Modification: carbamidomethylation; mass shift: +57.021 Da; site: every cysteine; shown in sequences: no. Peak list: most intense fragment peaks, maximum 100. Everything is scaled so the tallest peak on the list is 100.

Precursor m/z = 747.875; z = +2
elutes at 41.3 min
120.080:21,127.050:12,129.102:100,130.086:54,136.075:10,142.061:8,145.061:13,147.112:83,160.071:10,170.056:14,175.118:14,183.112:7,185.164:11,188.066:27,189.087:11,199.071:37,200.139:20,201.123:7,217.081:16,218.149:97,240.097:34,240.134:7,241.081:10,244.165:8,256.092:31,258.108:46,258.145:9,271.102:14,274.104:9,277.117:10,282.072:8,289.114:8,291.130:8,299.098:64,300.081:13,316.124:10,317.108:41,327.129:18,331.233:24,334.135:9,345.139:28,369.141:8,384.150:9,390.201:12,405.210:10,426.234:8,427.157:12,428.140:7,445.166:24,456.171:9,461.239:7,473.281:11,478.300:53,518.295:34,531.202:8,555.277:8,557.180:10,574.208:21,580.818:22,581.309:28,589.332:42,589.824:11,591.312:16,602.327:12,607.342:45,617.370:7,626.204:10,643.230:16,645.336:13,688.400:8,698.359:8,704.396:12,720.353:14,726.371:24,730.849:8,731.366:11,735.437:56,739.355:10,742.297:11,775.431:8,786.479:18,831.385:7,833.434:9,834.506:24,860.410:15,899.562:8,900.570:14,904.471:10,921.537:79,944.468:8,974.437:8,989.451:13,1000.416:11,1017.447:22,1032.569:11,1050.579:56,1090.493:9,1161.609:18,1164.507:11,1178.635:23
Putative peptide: [Carbamyl]-GSEQESVKEFLAK [99%]
Chemical formula: C64H103N17O24; Monoisotopic mass: 1493.7362 Da; Bonds covered: 11 of 12; Organism: Homo sapiens; Precursor neutral mass: 1493.735 Da
Fragment annotation: {"Imm-F": 120.080, "y1-H2O": 129.102, "y1-NH3": 130.086, "y1": 147.112, "a2": 160.071, "b2-H2O": 170.056, "b2": 188.066, "internal SE-CO": 189.087, "internal SE-H2O": 199.071, "y2-H2O": 200.139, "y2-NH3": 201.123, "internal SE": 217.081, "y2": 218.149, "internal EQ-H2O": 240.097, "internal KE-H2O": 240.134, "internal EQ": 258.108, "internal KE": 258.145, "internal EF": 277.117, "a3": 289.114, "b3-H2O": 299.098, "b3": 317.108, "internal SEQ-H2O": 327.129, "y3": 331.233, "internal SEQ": 345.139, "internal EFL": 390.201, "internal KEF": 405.210, "b4-H2O": 427.157, "b4-NH3": 428.140, "b4": 445.166, "internal EFLA": 461.239, "y4": 478.300, "internal KEFL": 518.295, "b5-NH3": 557.180, "b5": 574.208, "y10-H2O++": 580.818, "y10-NH3++": 581.309, "y5-H2O": 589.332, "y10++": 589.824, "y5": 607.342, "b6-H2O": 643.230, "y11-H2O++": 645.336, "y6": 735.437, "precursor-NH3++": 739.355, "b7-H2O": 742.297, "y7": 834.506, "y8": 921.537, "a9": 989.451, "b9-NH3": 1000.416, "b9": 1017.447, "y9-H2O": 1032.569, "y9": 1050.579, "y10-NH3": 1161.609, "b10": 1164.507, "y10": 1178.635}

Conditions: The sample is from Homo sapiens. The protease here was trypsin. The fragments were produced by HCD.